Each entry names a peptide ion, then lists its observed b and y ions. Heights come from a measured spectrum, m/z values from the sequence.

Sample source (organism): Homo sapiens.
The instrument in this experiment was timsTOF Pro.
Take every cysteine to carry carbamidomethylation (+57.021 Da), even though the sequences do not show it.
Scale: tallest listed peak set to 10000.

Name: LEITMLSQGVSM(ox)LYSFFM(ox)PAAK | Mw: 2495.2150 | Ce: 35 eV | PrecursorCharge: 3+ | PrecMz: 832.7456
mz | rel_int | Ion
243.134 | 8149 | b_2
386.240 | 4353 | y_4
414.210 | 9165 | y_7++
588.306 | 9165 | b_5
680.344 | 10000 | y_6
762.367 | 4353 | y_13++
1077.507 | 1945 | y_9
END

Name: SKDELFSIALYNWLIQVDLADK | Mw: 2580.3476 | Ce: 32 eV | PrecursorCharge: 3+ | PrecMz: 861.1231
mz | rel_int | Ion
333.177 | 5088 | y_3
451.253 | 5576 | y_8++
460.204 | 2744 | b_4
496.258 | 10000 | b_9++
552.800 | 7476 | b_10++
561.288 | 929 | y_5
573.288 | 620 | b_5
657.856 | 5132 | y_11++
660.356 | 3496 | y_6
691.354 | 2920 | b_12++
720.356 | 3362 | b_6
784.393 | 3762 | b_13++
788.415 | 3098 | y_7
807.388 | 398 | b_7
840.935 | 5352 | b_14++
897.477 | 4558 | b_15++
901.499 | 4734 | y_8
931.507 | 4956 | y_16++
961.507 | 5664 | b_16++
991.509 | 2522 | b_9
1014.583 | 4160 | y_9
1061.583 | 1327 | y_18++
1068.554 | 4380 | b_18++
1104.594 | 3054 | b_10
1126.104 | 5088 | y_19++
1267.657 | 3008 | b_11
END

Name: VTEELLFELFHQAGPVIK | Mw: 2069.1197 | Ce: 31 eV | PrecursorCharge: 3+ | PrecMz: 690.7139
mz | rel_int | Ion
459.209 | 6440 | b_4
513.340 | 5522 | y_5
555.327 | 5400 | y_10++
572.293 | 7793 | b_5
619.848 | 8711 | y_11++
685.377 | 6260 | b_6
693.382 | 6011 | y_12++
712.435 | 6748 | y_7
749.924 | 7607 | y_13++
806.466 | 6440 | y_14++
849.494 | 5215 | y_8
870.988 | 6011 | y_15++
935.509 | 10000 | y_16++
986.033 | 2086 | y_17++
996.562 | 552 | y_9
1109.647 | 6318 | y_10
1238.689 | 6382 | y_11
END

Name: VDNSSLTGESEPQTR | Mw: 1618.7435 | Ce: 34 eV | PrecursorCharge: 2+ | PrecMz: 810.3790
mz | rel_int | Ion
215.103 | 1915 | b_2
276.167 | 1603 | y_2
329.146 | 1359 | b_3
404.225 | 1711 | y_3
416.178 | 2174 | b_4
501.278 | 6372 | y_4
503.210 | 4973 | b_5
616.294 | 4131 | b_6
630.321 | 2893 | y_5
717.341 | 7744 | b_7
717.353 | 4824 | y_6
774.363 | 2052 | b_8
846.395 | 2961 | y_7
903.405 | 10000 | b_9
903.417 | 4294 | y_8
990.437 | 829 | b_10
1004.464 | 4578 | y_9
1117.548 | 1576 | y_10
1119.480 | 1440 | b_11
1204.580 | 1631 | y_11
1291.612 | 598 | y_12
1344.591 | 897 | b_13
1405.655 | 557 | y_13
END

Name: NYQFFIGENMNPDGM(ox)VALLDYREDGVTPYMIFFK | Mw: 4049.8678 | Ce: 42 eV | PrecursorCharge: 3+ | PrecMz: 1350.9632
mz | rel_int | Ion
278.114 | 5317 | b_2
441.250 | 7153 | y_3
553.241 | 6011 | b_4
554.334 | 3354 | y_4
700.309 | 1329 | b_5
813.393 | 10000 | b_6
870.414 | 4431 | b_7
883.435 | 6646 | y_14++
1089.551 | 5127 | y_18++
END

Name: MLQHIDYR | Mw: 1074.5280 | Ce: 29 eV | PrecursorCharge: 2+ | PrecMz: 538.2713
mz | rel_int | Ion
338.182 | 7529 | y_2
373.190 | 3318 | b_3
453.209 | 5186 | y_3
510.249 | 5659 | b_4
566.293 | 5811 | y_4
623.333 | 1995 | b_5
703.352 | 10000 | y_5
738.360 | 1870 | b_6
831.411 | 5884 | y_6
944.495 | 1945 | y_7
END